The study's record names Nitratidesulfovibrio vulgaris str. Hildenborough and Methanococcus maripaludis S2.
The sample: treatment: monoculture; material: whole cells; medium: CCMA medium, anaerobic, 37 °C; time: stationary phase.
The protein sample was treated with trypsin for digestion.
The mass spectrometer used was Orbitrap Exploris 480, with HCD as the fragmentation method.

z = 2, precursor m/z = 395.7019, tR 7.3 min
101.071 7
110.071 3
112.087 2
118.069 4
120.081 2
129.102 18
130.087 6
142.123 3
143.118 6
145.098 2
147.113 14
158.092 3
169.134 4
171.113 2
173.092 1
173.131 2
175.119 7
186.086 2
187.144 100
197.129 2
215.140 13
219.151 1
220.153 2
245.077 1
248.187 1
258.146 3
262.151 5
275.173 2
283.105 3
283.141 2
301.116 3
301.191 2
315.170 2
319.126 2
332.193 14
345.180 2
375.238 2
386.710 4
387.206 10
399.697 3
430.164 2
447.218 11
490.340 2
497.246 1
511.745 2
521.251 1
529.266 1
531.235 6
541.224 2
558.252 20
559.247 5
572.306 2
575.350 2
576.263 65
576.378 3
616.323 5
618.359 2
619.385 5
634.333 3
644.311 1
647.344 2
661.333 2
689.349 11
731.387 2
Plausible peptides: {"TIEDGQK": "99%"}
Precursor mass error: +3.0 ppm
Intensity explained: 70%
Bonds covered: 6 of 6
Protein match: NAD(P)H: rubredoxin oxidoreductase (NPOR) (MMP1259, Q6LXT8)
Species: Methanococcus maripaludis
Precursor neutral mass: 789.389 Da
Annotation: {"147.113": "y1", "275.173": "y2", "332.193": "y3", "447.218": "y4", "576.263": "y5", "689.349": "y6", "345.180": "y6 2+", "215.140": "b2", "129.102": "y1-H2O", "130.087": "y1-NH3", "258.146": "y2-NH3", "315.170": "y3-NH3", "558.252": "y5-H2O", "197.129": "b2-H2O", "187.144": "a2", "158.092": "int. GQ-CO", "186.086": "int. GQ", "245.077": "int. ED", "301.116": "int. DGQ", "101.071": "immonium Q"}